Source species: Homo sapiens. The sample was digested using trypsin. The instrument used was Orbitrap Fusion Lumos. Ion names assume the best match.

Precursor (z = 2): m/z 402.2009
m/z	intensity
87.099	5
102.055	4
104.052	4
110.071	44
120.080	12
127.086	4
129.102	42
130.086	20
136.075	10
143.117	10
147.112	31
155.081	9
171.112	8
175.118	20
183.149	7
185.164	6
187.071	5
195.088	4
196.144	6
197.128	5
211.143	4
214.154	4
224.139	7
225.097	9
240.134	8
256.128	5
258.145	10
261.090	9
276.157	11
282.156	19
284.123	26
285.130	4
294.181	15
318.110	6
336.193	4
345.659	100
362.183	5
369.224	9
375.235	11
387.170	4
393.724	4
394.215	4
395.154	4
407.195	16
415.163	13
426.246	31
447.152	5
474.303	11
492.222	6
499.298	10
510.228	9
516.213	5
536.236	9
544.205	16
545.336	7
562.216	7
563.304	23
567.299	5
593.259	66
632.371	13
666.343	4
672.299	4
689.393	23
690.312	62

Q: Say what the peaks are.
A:
mz,ion
345.659,y6^2+
593.259,y5
690.312,y6
129.102,y1-H2O
147.112,y1
284.123,PGE internal
130.086,y1-NH3
544.205,PGEME internal
407.195,y3
415.163,PGEM internal
276.157,y2
258.145,y2-H2O
536.236,y4
183.149,a2
318.110,GEM internal
447.152,GEME internal
102.055,E immonium
211.143,b2
672.299,y6-H2O
104.052,M immonium

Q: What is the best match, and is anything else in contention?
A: LPGEMEK
ID confidence: 99%

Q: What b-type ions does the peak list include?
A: b2.

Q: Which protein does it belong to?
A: Lysophospholipase-like protein 1 (LYPLAL1, Q5VWZ2), residues 229 to 235.

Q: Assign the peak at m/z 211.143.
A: The peak at m/z 211.143 is assigned to b2, which represents the first 2 residues (LP), charge 1+.

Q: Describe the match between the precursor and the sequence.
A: m/z calculated: 402.2020. Resulting error: -2.8 ppm.